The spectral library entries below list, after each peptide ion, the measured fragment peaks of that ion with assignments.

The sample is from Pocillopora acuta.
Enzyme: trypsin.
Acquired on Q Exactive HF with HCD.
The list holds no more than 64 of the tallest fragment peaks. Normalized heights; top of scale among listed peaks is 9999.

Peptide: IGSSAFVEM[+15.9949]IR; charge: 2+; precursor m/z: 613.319
mz:86.097 int:9999 [immonium L/I]
mz:101.071 int:810
mz:102.055 int:812 [immonium E]
mz:110.072 int:2539
mz:120.081 int:4426 [immonium F]
mz:129.102 int:4157
mz:130.086 int:648
mz:133.043 int:569
mz:136.076 int:5185
mz:143.118 int:826 [a2]
mz:147.113 int:1088
mz:157.133 int:1088
mz:171.113 int:1560 [b2]
mz:171.149 int:404
mz:173.128 int:631
mz:175.119 int:1811 [y1]
mz:177.102 int:1411
mz:181.096 int:618
mz:185.128 int:1357
mz:187.144 int:475
mz:191.118 int:910
mz:197.128 int:560
mz:201.123 int:810
mz:208.858 int:431
mz:213.087 int:432
mz:215.139 int:454
mz:219.113 int:1844
mz:228.098 int:409
mz:230.150 int:530 [a3]
mz:235.144 int:495
mz:244.165 int:467
mz:251.068 int:420
mz:284.197 int:901
mz:285.118 int:485
mz:292.129 int:937
mz:338.182 int:470
mz:500.278 int:735 [y4-CH4SO]
mz:501.319 int:420
mz:514.264 int:876
mz:518.272 int:415
mz:531.287 int:638
mz:564.280 int:1167 [y4]
mz:599.350 int:657 [y5-CH4SO]
mz:616.342 int:612
mz:617.342 int:810
mz:663.349 int:1431 [y5]
mz:727.384 int:438
mz:744.403 int:1163
mz:745.394 int:727
mz:746.403 int:2391
mz:747.424 int:507
mz:810.418 int:1820 [y6]
mz:817.454 int:835 [y7-CH4SO]
mz:845.447 int:1914
mz:881.457 int:778 [y7]
mz:904.491 int:498 [y8-CH4SO]
mz:907.462 int:1732
mz:944.517 int:1207
mz:991.519 int:472 [y9-CH4SO]
mz:999.525 int:1459
mz:1006.532 int:706
mz:1048.539 int:972 [y10-CH4SO]
mz:1055.518 int:425 [y9]
mz:1112.535 int:867 [y10]
Probability: 90%

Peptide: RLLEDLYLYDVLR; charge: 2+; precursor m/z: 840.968
mz:120.081 int:9999
mz:127.087 int:3992
mz:129.102 int:7531
mz:130.087 int:1414
mz:136.076 int:8180 [immonium Y]
mz:147.113 int:2478
mz:155.081 int:9023
mz:173.128 int:1717
mz:175.119 int:9599 [y1]
mz:183.149 int:3639
mz:185.165 int:1477
mz:199.180 int:3251
mz:200.140 int:1990
mz:201.124 int:2236
mz:211.144 int:2517
mz:215.139 int:1412
mz:221.128 int:1636
mz:226.119 int:1422
mz:227.175 int:2324
mz:228.134 int:1823
mz:229.117 int:1441
mz:240.171 int:2988
mz:244.166 int:1375
mz:251.068 int:1946
mz:268.165 int:6448
mz:288.202 int:1478 [y2]
mz:304.103 int:1741
mz:332.159 int:1397
mz:353.255 int:3478
mz:381.250 int:2431
mz:387.271 int:6034 [y3]
mz:460.264 int:2602
mz:471.247 int:1469 [internal-LLED]
mz:543.372 int:1808
mz:603.767 int:2164
mz:604.266 int:2614
mz:605.851 int:3234
mz:627.349 int:5073 [b5]
mz:776.400 int:1346
mz:832.458 int:6926 [prec-NH3++]
mz:847.436 int:1394
mz:890.905 int:2546
mz:891.408 int:6892
mz:903.491 int:1471 [b7]
mz:939.489 int:2285
mz:948.420 int:1880
mz:948.925 int:4404
mz:949.415 int:2197
mz:960.534 int:1450
mz:1003.946 int:2407
mz:1004.440 int:3897
mz:1012.456 int:1579
mz:1012.951 int:5541
mz:1017.515 int:1452
mz:1054.597 int:4841 [y8]
mz:1068.993 int:1599
mz:1069.494 int:9506
mz:1078.512 int:1556
mz:1117.540 int:1367
mz:1126.041 int:5765
mz:1169.624 int:1685 [y9]
mz:1182.586 int:1760
mz:1294.669 int:5643 [b10]
mz:1506.821 int:1819 [b12]
Probability: 99%

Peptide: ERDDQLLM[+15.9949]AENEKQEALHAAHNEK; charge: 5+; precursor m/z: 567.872
mz:197.128 int:556
mz:199.181 int:364
mz:219.080 int:596 [internal-M[+15.9949]A]
mz:244.096 int:420
mz:261.127 int:568 [internal-LM[+15.9949]]
mz:304.130 int:378
mz:308.638 int:426
mz:322.635 int:776 [b5++]
mz:338.656 int:422
mz:347.662 int:440
mz:356.667 int:821
mz:365.180 int:669
mz:390.199 int:777 [y3]
mz:403.698 int:1559 [y7++]
mz:476.231 int:430
mz:495.764 int:383 [y9++]
mz:498.195 int:734 [b4-H2O]
mz:515.218 int:829 [internal-RDDQ]
mz:516.205 int:2837 [b4]
mz:527.263 int:670 [y4]
mz:533.232 int:1683
mz:540.602 int:428
mz:555.073 int:458 [prec-CH4SO^5]
mz:560.275 int:409 [y10++]
mz:577.279 int:483
mz:583.287 int:648 [y15+++]
mz:598.294 int:1300 [y5]
mz:606.963 int:2496 [y16+++]
mz:609.788 int:612
mz:615.792 int:333 [y11-NH3++]
mz:616.291 int:655
mz:624.308 int:604 [y11++]
mz:626.247 int:757 [b5-H2O]
mz:628.966 int:1261
mz:634.641 int:2458
mz:644.263 int:9999 [b5]
mz:644.962 int:379
mz:649.973 int:497
mz:650.301 int:915
mz:655.974 int:5439 [y17+++]
mz:659.328 int:2081
mz:669.332 int:2254 [y6]
mz:672.337 int:1412
mz:688.355 int:823 [y12++]
mz:693.668 int:2497 [y18+++]
mz:708.861 int:1185
mz:712.334 int:399
mz:729.351 int:2001 [a6]
mz:739.343 int:604 [b6-H2O]
mz:740.323 int:747 [b6-NH3]
mz:752.869 int:532 [y13++]
mz:757.347 int:7026 [b6]
mz:801.389 int:467 [y14-NH3++]
mz:806.392 int:1610 [y7]
mz:809.904 int:892 [y14++]
mz:865.410 int:359 [y15-H2O++]
mz:865.909 int:456 [y15-NH3++]
mz:870.427 int:819 [b7]
mz:874.423 int:1085 [y15++]
mz:901.425 int:476 [y16-NH3++]
mz:909.939 int:2012 [y16++]
mz:919.461 int:450 [y8]
mz:983.452 int:403 [y17++]
mz:1160.517 int:404
Probability: 99%

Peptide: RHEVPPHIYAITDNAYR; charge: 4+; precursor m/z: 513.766
mz:147.113 int:1282
mz:173.092 int:515
mz:173.128 int:715
mz:175.119 int:3183 [y1]
mz:187.072 int:535
mz:201.123 int:773
mz:204.134 int:488
mz:207.112 int:558 [b5+++]
mz:217.081 int:705 [internal-TD]
mz:223.156 int:602
mz:251.068 int:1521
mz:253.093 int:784
mz:288.203 int:820
mz:304.096 int:1035
mz:304.137 int:809
mz:304.175 int:659
mz:310.168 int:1882 [b5++]
mz:338.181 int:2597 [y2]
mz:349.175 int:846
mz:366.177 int:532 [internal-HEV]
mz:400.882 int:593 [b10+++]
mz:409.219 int:2232 [y3]
mz:413.228 int:2773
mz:423.211 int:1649 [b3]
mz:427.225 int:9999 [b7++]
mz:483.767 int:4816 [b8++]
mz:497.995 int:583
mz:500.432 int:882
mz:504.286 int:581
mz:506.238 int:1243 [y4-NH3]
mz:506.727 int:971
mz:506.864 int:605
mz:519.454 int:654
mz:522.278 int:3269 [b4]
mz:523.263 int:4340 [y4]
mz:529.307 int:626
mz:540.276 int:488
mz:551.300 int:1152
mz:560.277 int:611
mz:562.311 int:892
mz:565.300 int:6533 [b9++]
mz:583.331 int:543
mz:583.666 int:817
mz:591.185 int:785
mz:591.334 int:682
mz:592.290 int:500
mz:598.520 int:663
mz:600.818 int:6581 [b10++]
mz:608.310 int:575
mz:621.258 int:1727 [y5-NH3]
mz:621.814 int:1539
mz:629.309 int:503
mz:638.287 int:3235 [y5]
mz:657.352 int:1085 [b11++]
mz:664.325 int:1031
mz:678.355 int:959
mz:688.320 int:501
mz:721.340 int:561
mz:722.307 int:1321 [y6-NH3]
mz:739.335 int:2744 [y6]
mz:766.394 int:503
mz:815.418 int:730 [y14++]
mz:853.448 int:1488 [b7]
mz:854.439 int:991
Probability: 99%

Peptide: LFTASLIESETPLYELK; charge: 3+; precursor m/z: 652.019
mz:136.076 int:3615 [immonium Y]
mz:147.113 int:2269 [y1]
mz:173.092 int:921 [internal-TA]
mz:173.128 int:2514 [internal-SL-CO]
mz:175.119 int:1459
mz:183.149 int:1576 [internal-PL-CO]
mz:187.144 int:1065
mz:189.087 int:892 [internal-ES-CO]
mz:199.071 int:1030 [internal-ES-H2O]
mz:199.181 int:1072 [internal-LI-CO]
mz:201.123 int:2278 [internal-SL]
mz:208.866 int:831
mz:211.144 int:1459 [internal-PL]
mz:215.139 int:1286 [internal-IE-CO]
mz:217.082 int:1405 [internal-ES]
mz:219.149 int:5654
mz:227.176 int:829 [internal-LI]
mz:233.165 int:4631 [a2]
mz:242.113 int:832
mz:243.133 int:1203 [internal-IE]
mz:244.093 int:970
mz:247.145 int:1643
mz:251.068 int:2004
mz:254.151 int:811
mz:260.196 int:2385 [y2]
mz:261.159 int:2181 [b2]
mz:276.169 int:1102
mz:293.111 int:792 [internal-YE]
mz:355.197 int:1473
mz:371.232 int:839 [y3-H2O]
mz:373.210 int:834 [y6-NH3++]
mz:381.723 int:2086 [y6++]
mz:385.252 int:925
mz:389.242 int:1042 [y3]
mz:484.256 int:865
mz:500.287 int:958
mz:502.264 int:991 [b5-H2O]
mz:503.249 int:2376 [internal-PLYE]
mz:520.278 int:854 [b5]
mz:526.312 int:904
mz:552.304 int:2697 [y4]
mz:588.344 int:939
mz:597.340 int:1739
mz:615.352 int:2413 [b6-H2O]
mz:616.346 int:1660
mz:633.372 int:1339
mz:665.383 int:1489 [y5]
mz:684.371 int:1517
mz:728.439 int:915 [b7-H2O]
mz:762.438 int:9999 [y6]
mz:779.405 int:1044
mz:855.448 int:3549
mz:863.489 int:3662 [y7]
mz:892.493 int:1304
mz:927.528 int:1118
mz:992.532 int:1457 [y8]
mz:1021.534 int:1556
mz:1061.548 int:1330 [y9-H2O]
mz:1079.565 int:3232 [y9]
mz:1092.570 int:3440
mz:1190.588 int:1919 [y10-H2O]
mz:1208.605 int:2335 [y10]
mz:1220.664 int:1155
mz:1367.724 int:1244
Probability: 99%